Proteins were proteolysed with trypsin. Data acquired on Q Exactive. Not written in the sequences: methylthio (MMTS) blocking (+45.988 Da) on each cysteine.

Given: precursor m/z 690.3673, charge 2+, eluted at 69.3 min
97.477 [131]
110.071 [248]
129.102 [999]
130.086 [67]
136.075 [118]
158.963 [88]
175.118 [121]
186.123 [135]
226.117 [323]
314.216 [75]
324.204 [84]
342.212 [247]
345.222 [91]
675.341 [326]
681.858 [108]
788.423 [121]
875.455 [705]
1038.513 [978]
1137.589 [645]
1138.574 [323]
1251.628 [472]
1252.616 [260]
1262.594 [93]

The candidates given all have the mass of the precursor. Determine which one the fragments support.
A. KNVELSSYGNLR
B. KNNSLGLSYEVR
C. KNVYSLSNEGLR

C, that is, KNVYSLSNEGLR.

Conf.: almost certain, 99%
Fragment matches:
1038.513 → y9
875.455 → y8
1137.589 → y10
1251.628 → y11
675.341 → y6
226.117 → b2-NH3
342.212 → b3
788.423 → y7
175.118 → y1
136.075 → Imm-Y
681.858 → precursor-NH3(2+)
345.222 → y3
324.204 → b3-H2O
314.216 → a3